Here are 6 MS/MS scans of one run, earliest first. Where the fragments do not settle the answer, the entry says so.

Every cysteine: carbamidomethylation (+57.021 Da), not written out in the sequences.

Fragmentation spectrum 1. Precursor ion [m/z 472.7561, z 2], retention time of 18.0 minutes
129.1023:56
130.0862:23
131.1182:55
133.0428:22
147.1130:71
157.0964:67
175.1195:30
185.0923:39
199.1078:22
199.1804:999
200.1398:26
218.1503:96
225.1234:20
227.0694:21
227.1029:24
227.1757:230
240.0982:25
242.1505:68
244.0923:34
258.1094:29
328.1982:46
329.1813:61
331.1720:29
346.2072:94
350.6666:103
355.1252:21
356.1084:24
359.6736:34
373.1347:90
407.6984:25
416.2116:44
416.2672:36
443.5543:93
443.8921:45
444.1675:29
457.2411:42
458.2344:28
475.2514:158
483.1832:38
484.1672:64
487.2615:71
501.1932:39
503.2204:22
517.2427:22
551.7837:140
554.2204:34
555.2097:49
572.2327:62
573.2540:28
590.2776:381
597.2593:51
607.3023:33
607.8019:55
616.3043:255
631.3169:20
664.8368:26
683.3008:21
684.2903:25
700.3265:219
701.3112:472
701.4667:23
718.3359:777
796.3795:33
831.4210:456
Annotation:
199.1804 → a(2)
718.3359 → y(6)
701.3112 → y(6)-17
831.4210 → y(7)
590.2776 → y(5)
227.1757 → b(2)
700.3265 → y(6)-18
475.2514 → y(4)
350.6666 → y(6)-18^2+
218.1503 → y(2)
346.2072 → y(3)
373.1347 → int(QDQ[Deamidated])
147.1130 → y(1)
242.1505 → int(LQ)
329.1813 → y(3)-17
129.1023 → y(1)-18
328.1982 → y(3)-18
416.2116 → y(7)^2+
457.2411 → y(4)-18
501.1932 → int(QDQ[Deamidated]Q)
244.0923 → int(QD)
359.6736 → y(6)^2+
258.1094 → int(Q[Deamidated]Q)
573.2540 → y(5)-17
200.1398 → y(2)-18
407.6984 → y(7)-17^2+
130.0862 → y(1)-17
Peptide call: ILQDQ[Deamidated]QAK
Estimated confidence: secure, 99%
Alternative assignments: none in contention
Precursor error: +0.2 ppm
Explained intensity: 74%
Backbone bonds with an ion: 7 of 7

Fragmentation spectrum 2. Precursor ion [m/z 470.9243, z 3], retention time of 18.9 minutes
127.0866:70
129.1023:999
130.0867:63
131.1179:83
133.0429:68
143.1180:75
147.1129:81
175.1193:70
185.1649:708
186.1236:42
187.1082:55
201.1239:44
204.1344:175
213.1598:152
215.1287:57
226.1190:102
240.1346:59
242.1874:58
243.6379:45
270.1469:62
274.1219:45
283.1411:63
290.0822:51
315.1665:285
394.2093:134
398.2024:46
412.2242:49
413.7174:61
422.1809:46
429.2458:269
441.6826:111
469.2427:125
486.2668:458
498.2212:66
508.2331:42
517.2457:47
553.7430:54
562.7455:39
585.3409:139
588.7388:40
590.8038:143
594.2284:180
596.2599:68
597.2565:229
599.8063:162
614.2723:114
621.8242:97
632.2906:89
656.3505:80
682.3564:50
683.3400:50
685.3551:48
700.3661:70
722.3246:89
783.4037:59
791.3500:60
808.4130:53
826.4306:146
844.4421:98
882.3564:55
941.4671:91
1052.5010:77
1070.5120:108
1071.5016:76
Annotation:
129.1023 → y(1)-18
185.1649 → a(2)
486.2668 → y(5)
315.1665 → y(3)-17
429.2458 → y(4)
204.1344 → y(2)
599.8063 → y(12)^2+
213.1598 → b(2)
826.4306 → b(8)
590.8038 → y(12)-18^2+
585.3409 → y(6)
469.2427 → y(5)-17
1070.5120 → y(11)
226.1190 → int(PQ)
941.4671 → y(10)
147.1129 → y(1)
656.3505 → y(13)^2+
1052.5010 → y(11)-18
700.3661 → y(7)
283.1411 → int(GPQ)
130.0867 → y(1)-17
413.7174 → b(8)^2+
783.4037 → y(8)
242.1874 → int(IK)
215.1287 → y(4)^2+
187.1082 → y(2)-17
808.4130 → b(8)-18
682.3564 → y(7)-18
683.3400 → y(7)-17
412.2242 → y(4)-17
243.6379 → y(5)^2+
186.1236 → y(2)-18
Peptide call: VIKEGTT[Dehydrated]DVGPQGK
Estimated confidence: uncertain, 50%
Alternative assignments: VIKEGTTD[Dehydrated]VGPQGK, outside chance, 20%; VIKEGT[Dehydrated]TDVGPQGK, outside chance, 15%; another sequence or form, outside chance, 15%
Same sequence; the site is what is uncertain.

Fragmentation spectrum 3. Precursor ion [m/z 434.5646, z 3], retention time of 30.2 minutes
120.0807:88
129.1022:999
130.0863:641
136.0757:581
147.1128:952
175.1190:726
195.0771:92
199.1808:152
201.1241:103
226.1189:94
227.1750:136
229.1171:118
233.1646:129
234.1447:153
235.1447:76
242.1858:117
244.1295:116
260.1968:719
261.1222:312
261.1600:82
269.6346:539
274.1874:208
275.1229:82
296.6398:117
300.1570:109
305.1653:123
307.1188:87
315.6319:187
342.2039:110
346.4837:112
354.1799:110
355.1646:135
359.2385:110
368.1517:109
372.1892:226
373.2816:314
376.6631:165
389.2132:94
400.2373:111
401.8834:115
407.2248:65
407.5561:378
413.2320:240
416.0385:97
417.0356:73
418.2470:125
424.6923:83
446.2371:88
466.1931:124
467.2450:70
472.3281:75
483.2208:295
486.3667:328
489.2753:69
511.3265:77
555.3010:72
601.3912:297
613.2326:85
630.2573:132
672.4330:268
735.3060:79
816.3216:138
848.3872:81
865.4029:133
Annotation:
129.1022 → y(1)-18
147.1128 → y(1)
260.1968 → y(2)
130.0863 → y(1)-17
486.3667 → y(4)
373.2816 → y(3)
601.3912 → y(5)
483.2208 → b(4)
672.4330 → y(6)
413.2320 → prec-64^3+
372.1892 → b(3)
315.6319 → b(5)^2+
199.1808 → int(LI-28)
816.3216 → b(7)
227.1750 → int(LI)
355.1646 → b(3)-17
865.4029 → b(8)-64
630.2573 → b(5)
466.1931 → b(4)-17
229.1171 → int(DL)
242.1858 → y(2)-18
244.1295 → b(2)
354.1799 → b(3)-18
342.2039 → int(DLI)
300.1570 → int(ADL)
201.1241 → int(DL-28)
226.1189 → b(2)-18
307.1188 → b(5)-17^2+
613.2326 → b(5)-17
Peptide call: KDQQ[Ammonia-loss]M[Oxidation]ADLILK
Estimated confidence: favoured, 70%
Alternative assignments: another sequence or form, outside chance, 30%

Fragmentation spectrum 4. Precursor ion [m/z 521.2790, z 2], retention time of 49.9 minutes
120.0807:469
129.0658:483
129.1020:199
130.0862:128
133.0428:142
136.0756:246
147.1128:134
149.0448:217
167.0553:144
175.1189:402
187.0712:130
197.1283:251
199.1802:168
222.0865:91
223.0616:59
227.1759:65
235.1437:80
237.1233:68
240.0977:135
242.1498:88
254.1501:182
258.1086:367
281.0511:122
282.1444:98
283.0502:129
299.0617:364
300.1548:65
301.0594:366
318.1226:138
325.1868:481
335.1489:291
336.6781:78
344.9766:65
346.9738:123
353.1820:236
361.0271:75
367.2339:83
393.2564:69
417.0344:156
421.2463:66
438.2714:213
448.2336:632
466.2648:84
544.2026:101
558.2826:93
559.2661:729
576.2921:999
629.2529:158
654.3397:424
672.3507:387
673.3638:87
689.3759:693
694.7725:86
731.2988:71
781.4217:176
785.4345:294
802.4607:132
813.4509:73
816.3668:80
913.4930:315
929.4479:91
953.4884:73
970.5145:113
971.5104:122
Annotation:
576.2921 → y(4)
559.2661 → y(4)-17
689.3759 → y(5)
448.2336 → y(3)
129.0658 → b(2)
325.1868 → a(4)
175.1189 → y(1)
672.3507 → y(5)-17
913.4930 → y(7)
785.4345 → y(6)-17
335.1489 → y(2)
353.1820 → b(4)
438.2714 → a(5)
199.1802 → int(LL-28)
133.0428 → imm(C(cam))
318.1226 → y(2)-17
240.0977 → b(3)
802.4607 → y(6)
971.5104 → y(8) isotope
970.5145 → y(8)
282.1444 → int(GQ[Ammonia-loss]L)
558.2826 → y(4)-18
222.0865 → b(3)-18
242.1498 → int(LQ)
466.2648 → b(5)
336.6781 → y(5)-17^2+
953.4884 → y(8)-17
227.1759 → int(LL)
Peptide call: AGQ[Ammonia-loss]LLQLCR
Estimated confidence: probable, 90%
Alternative assignments: none in contention
Precursor error: -0.2 ppm
Explained intensity: 58%
Backbone bonds with an ion: 8 of 8

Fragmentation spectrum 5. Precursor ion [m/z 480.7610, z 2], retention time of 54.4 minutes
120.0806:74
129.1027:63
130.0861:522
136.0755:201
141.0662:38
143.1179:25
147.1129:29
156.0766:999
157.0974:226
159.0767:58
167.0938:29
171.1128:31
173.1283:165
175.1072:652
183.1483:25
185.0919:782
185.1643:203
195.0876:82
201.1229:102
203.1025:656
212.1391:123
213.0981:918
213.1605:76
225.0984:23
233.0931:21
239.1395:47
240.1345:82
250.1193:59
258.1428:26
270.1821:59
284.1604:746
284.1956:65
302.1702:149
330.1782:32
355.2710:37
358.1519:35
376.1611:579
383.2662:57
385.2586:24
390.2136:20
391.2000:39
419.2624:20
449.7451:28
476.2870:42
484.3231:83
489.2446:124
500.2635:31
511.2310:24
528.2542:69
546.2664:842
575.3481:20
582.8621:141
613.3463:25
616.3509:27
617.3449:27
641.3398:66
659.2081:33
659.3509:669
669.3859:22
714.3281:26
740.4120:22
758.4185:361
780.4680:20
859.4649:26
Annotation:
156.0766 → y(1)
213.0981 → y(2)
546.2664 → y(5)
185.0919 → b(2)-18
284.1604 → b(3)-18
659.3509 → y(6)
203.1025 → b(2)
175.1072 → a(2)
376.1611 → y(3)
758.4185 → y(7)
185.1643 → int(VL-28)
136.0755 → imm(Y)
173.1283 → int(TV-28)
302.1702 → b(3)
489.2446 → y(4)
201.1229 → int(TV)
195.0876 → y(2)-18
213.1605 → int(VL)
284.1956 → int(LGL)
270.1821 → int(VLG)
383.2662 → int(VLGL)
391.2000 → int(GLYG)
358.1519 → y(3)-18
330.1782 → y(6)^2+
171.1128 → int(LG)
859.4649 → y(8)
143.1179 → int(LG-28)
Peptide call: TTVLGLYGH
Estimated confidence: secure, 99%
Alternative assignments: none in contention
Precursor error: -0.2 ppm
Explained intensity: 79%
Backbone bonds with an ion: 8 of 8
Cleavage: one end was not made by the enzyme

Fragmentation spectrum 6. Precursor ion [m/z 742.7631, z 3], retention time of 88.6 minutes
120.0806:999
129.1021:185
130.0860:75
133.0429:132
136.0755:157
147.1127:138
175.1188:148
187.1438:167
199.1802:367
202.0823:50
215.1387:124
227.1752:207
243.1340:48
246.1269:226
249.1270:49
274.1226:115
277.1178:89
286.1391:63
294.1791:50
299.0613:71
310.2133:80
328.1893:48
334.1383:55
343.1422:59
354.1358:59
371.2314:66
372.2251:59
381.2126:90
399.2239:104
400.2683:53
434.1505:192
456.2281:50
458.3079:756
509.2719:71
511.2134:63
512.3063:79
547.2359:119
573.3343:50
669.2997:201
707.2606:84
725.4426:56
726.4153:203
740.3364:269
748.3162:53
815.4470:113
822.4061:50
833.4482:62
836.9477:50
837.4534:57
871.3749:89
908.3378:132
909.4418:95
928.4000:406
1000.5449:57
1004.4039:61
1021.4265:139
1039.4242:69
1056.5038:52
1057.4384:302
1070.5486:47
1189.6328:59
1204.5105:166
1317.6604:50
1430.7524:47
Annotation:
199.1802 → a(2)
227.1752 → b(2)
129.1021 → y(1)-18
147.1127 → y(1)
815.4470 → y(6)-18
130.0860 → y(1)-17
833.4482 → y(6)
1189.6328 → y(9)
1000.5449 → y(16)^2+
837.4534 → y(13)^2+ isotope
836.9477 → y(13)^2+
1317.6604 → y(10)
1430.7524 → y(11)
Peptide call: IILTIIELQNEIW[Oxidation]DLQKK
Estimated confidence: outside chance, 35%
Alternative assignments: another sequence or form, favoured, 65%

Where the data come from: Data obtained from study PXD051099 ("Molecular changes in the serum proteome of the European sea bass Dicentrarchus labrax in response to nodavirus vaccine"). organism=Dicentrarchus labrax. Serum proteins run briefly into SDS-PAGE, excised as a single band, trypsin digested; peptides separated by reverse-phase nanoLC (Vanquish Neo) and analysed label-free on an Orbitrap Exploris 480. Conditions of this sample: material: blood serum. The sample was digested using trypsin. These spectra were measured on Orbitrap Exploris 480.